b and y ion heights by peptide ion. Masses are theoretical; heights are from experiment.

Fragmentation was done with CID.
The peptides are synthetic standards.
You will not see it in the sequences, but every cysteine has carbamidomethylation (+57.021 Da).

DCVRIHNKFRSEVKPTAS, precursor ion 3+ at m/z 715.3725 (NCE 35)
	252.145 2 "y5++"
	375.187 8 "y4"
	448.214 1 "b7++"
	503.282 3 "y5"
	512.261 2 "b8++"
	531.234 2 "b4"
	585.795 3 "b9++"
	602.351 3 "y6"
	625.349 2 "y11++"
	644.318 4 "b5"
	663.846 4 "b10++"
	707.362 3 "b11++"
	771.883 23 "b12++"
	781.377 3 "b6"
	807.442 7 "y14++"
	818.425 1 "y8"
	821.418 18 "b13++"
	885.492 100 "y15++"
	895.420 1 "b7"

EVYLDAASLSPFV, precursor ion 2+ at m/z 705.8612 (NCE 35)
	265.155 4 "y2"
	362.207 30 "y3"
	392.182 2 "b3"
	449.239 46 "y4"
	505.266 2 "b4"
	562.324 8 "y5"
	620.293 9 "b5"
	649.356 89 "y6"
	691.330 15 "b6"
	720.393 10 "y7"
	762.367 100 "b7"
	791.430 8 "y8"
	849.399 9 "b8"
	906.457 6 "y9"
	962.483 36 "b9"
	1019.541 4 "y10"
	1049.515 30 "b10"
	1146.568 1 "b11"
	1293.636 2 "b12"

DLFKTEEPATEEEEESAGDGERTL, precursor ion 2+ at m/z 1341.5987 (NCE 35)
	389.251 3 "y3"
	504.282 2 "b4"
	575.315 55 "y5"
	605.329 6 "b5"
	690.342 3 "y6"
	734.372 6 "b6"
	747.363 11 "y7"
	818.400 8 "y8"
	863.415 19 "b7"
	905.432 25 "y9"
	910.395 2 "y17++"
	1031.504 4 "b9"
	1034.475 16 "y10"
	1132.552 4 "b10"
	1154.009 11 "y21++"
	1163.517 16 "y11"
	1225.527 7 "b22++"
	1227.543 19 "y22++"
	1261.595 7 "b11"
	1276.051 12 "b23++"
	1284.085 53 "y23++"
	1292.560 12 "y12"
	1390.637 3 "b12"
	1421.603 16 "y13"
	1519.680 5 "b13"
	1550.645 10 "y14"
	1648.722 5 "b14"
	1651.693 13 "y15"
	1722.730 5 "y16"
	1777.765 8 "b15"
	1819.783 100 "y17"
	1864.797 2 "b16"
	1935.834 3 "b17"
	1948.825 14 "y18"
	1992.856 2 "b18"

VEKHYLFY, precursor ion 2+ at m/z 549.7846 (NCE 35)
	182.081 13 "y1"
	329.150 40 "y2"
	357.213 3 "b3"
	371.682 2 "y5++"
	385.713 11 "b6++"
	435.729 2 "y6++"
	442.234 4 "y3"
	459.248 100 "b7++"
	494.272 9 "b4"
	500.250 2 "y7++"
	605.297 3 "y4"
	657.336 10 "b5"
	742.356 6 "y5"
	770.420 44 "b6"
	917.488 24 "b7"

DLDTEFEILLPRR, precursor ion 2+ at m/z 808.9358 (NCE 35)
	384.266 3 "y6++"
	428.273 7 "y3"
	448.787 1 "y7++"
	522.322 17 "y8++"
	541.357 4 "y4"
	574.235 1 "b5"
	586.843 2 "y9++"
	637.367 100 "y10++"
	654.441 4 "y5"
	694.880 7 "y11++"
	721.304 2 "b6"
	751.422 81 "y12++"
	767.525 7 "y6"
	850.346 3 "b7"
	896.568 2 "y7"
	963.431 4 "b8"
	1043.636 2 "y8"
	1076.515 3 "b9"
	1442.753 5 "b12"

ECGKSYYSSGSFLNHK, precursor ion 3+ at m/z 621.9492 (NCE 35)
	199.611 7 "y3++"
	284.172 21 "y2"
	329.687 10 "y5++"
	347.102 7 "b3"
	373.203 17 "y6++"
	398.215 21 "y3"
	401.714 24 "y7++"
	444.681 17 "b7++"
	445.230 38 "y8++"
	475.197 17 "b4"
	488.197 17 "b8++"
	488.746 48 "y9++"
	511.299 34 "y4"
	531.714 10 "b9++"
	560.224 45 "b10++"
	562.229 17 "b5"
	570.278 24 "y10++"
	603.740 100 "b11++"
	651.809 3 "y11++"
	658.367 41 "y5"
	677.274 7 "b12++"
	695.325 38 "y12++"
	725.292 14 "b6"
	745.399 34 "y6"
	759.373 17 "y13++"
	787.884 69 "y14++"
	790.838 17 "b14++"
	802.421 100 "y7"
	859.367 34 "b15++"
	867.899 14 "y15++"
	888.356 14 "b7"
	889.453 34 "y8"
	975.388 7 "b8"
	976.485 24 "y9"
	1062.420 3 "b9"

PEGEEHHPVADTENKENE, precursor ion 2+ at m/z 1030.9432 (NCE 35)
	413.167 4 "b4"
	519.241 6 "y4"
	542.209 6 "b5"
	599.760 5 "b11++"
	633.284 16 "y5"
	679.268 27 "b6"
	714.805 2 "b13++"
	760.342 2 "y13++"
	762.326 4 "y6"
	771.826 7 "b14++"
	816.327 100 "b7"
	824.864 4 "y14++"
	835.874 34 "b15++"
	863.374 47 "y7"
	889.385 2 "y15++"
	900.395 37 "b16++"
	913.380 4 "b8"
	917.896 50 "y16++"
	957.417 55 "b17++"
	978.401 13 "y8"
	982.417 9 "y17++"
	1012.448 21 "b9"
	1049.438 11 "y9"
	1083.485 18 "b10"
	1148.507 3 "y10"
	1198.512 62 "b11"
	1245.559 75 "y11"
	1299.560 4 "b12"
	1382.618 18 "y12"
	1428.603 17 "b13"
	1519.677 9 "y13"
	1542.646 7 "b14"
	1648.720 3 "y14"
	1670.740 2 "b15"

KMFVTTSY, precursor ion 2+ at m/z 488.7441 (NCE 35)
	182.081 27 "y1"
	260.143 3 "b2"
	269.113 17 "y2"
	370.161 14 "y3"
	398.207 25 "b7++"
	407.211 23 "b3"
	471.209 100 "y4"
	506.280 50 "b4"
	570.277 9 "y5"
	607.327 20 "b5"
	708.375 20 "b6"
	717.345 10 "y6"
	795.407 45 "b7"